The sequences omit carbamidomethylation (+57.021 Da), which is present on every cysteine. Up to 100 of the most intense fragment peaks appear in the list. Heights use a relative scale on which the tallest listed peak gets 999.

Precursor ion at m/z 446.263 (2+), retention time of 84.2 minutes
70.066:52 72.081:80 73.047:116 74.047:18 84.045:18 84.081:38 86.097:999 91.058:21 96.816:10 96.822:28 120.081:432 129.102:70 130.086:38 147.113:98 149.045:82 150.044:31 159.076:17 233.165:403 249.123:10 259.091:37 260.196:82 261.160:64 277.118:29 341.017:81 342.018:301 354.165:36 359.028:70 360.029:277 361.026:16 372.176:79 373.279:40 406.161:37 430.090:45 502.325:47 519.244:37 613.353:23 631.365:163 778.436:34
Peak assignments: y_1 at 147.113 | y_2 at 260.196 | y_3 at 373.279 | y_4 at 502.325 | y_5 at 631.365 | y_6 at 778.436 | b_2 at 261.160 | b_4 at 519.244 | y_1-H2O at 129.102 | y_1-NH3 at 130.086 | y_5-H2O at 613.353 | a_2 at 233.165 | int FE-CO at 249.123 | int EE at 259.091 | int FE at 277.118 | int EEL-H2O at 354.165 | int EEL at 372.176 | int FEE at 406.161 | Imm-E-H2O at 84.045 | Imm-K-NH3 at 84.081 | Imm-L/I at 86.097 | Imm-F at 120.081
Peptide: LFEELLK
Chance of being right: 0.99
Mods: none | Molecular formula: C43H70N8O12 | Calculated mass: 890.5113 Da | Matched intensity: 69% | Protein match: HTH-type transcriptional regulator DicA (dicA, P06966) | Protein's organism: Escherichia coli | Stretches of unproven order: none

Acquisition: This one is from Escherichia coli. Experimental condition: strain: K-12; material: cell pellet; medium: M9 minimal medium with glucose. Digest: trypsin. Instrument used: Q Exactive Plus. Fragmentation used: HCD.